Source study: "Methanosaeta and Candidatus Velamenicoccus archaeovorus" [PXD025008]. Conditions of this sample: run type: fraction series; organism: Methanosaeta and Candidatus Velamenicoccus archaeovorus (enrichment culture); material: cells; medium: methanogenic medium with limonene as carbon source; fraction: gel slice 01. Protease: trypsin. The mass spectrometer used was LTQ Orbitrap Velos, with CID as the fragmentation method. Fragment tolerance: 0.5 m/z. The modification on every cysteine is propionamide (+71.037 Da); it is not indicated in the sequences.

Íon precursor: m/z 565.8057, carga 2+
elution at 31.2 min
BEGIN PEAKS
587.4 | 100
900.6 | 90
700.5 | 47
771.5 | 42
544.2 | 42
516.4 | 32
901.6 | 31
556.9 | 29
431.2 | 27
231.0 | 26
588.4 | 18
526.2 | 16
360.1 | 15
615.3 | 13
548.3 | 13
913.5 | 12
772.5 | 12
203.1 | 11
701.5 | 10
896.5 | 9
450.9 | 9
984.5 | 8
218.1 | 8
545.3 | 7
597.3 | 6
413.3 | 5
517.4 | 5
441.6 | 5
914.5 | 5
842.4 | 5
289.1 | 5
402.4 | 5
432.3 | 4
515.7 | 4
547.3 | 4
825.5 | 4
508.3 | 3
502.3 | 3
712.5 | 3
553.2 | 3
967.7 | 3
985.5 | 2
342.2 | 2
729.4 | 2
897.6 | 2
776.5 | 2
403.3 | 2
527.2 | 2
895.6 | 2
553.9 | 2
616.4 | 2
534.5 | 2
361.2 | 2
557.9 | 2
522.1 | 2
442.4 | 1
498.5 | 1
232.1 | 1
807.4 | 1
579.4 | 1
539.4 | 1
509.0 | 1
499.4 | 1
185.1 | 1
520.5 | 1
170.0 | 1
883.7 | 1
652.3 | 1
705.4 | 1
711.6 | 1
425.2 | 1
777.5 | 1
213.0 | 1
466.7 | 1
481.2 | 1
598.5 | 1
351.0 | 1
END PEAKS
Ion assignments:
218.1 y2 +AK
289.1 y3 +A
402.4 y4 +L
516.4 y5 +N
587.4 y6 +A
700.5 y7 +I
771.5 y8 +A
900.6 y9 +E
450.9 y9 2+
231.0 b2 +TE
360.1 b3 +E
431.2 b4 +A
544.2 b5 +I
615.3 b6 +A
729.4 b7 +N
842.4 b8 +L
913.5 b9 +A
984.5 b10 +A
342.2 b3-H2O
413.3 b4-H2O
526.2 b5-H2O
597.3 b6-H2O
712.5 b7-NH3
825.5 b8-NH3
896.5 b9-NH3
967.7 b10-NH3
203.1 a2
556.9 p-H2O 2+
361.2 b3 13C
432.3 b4 13C
517.4 y5 13C
527.2 b5-H2O 13C
545.3 b5 13C
588.4 y6 13C
616.4 b6 13C
701.5 y7 13C
772.5 y8 13C
897.6 b9-NH3 13C
901.6 y9 13C
914.5 b9 13C
985.5 b10 13C
Rank 1: TEEAIANLAAK, probability 0.99
Modifications: none | Molecular formula: C48H83N13O18 | Theoretical neutral mass: 1129.5979 Da | Precursor error: -0.9 ppm | Matched intensity: 90% | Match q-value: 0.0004 | Observed mass: 1129.597 Da | Order not shown by the fragments: T1-E2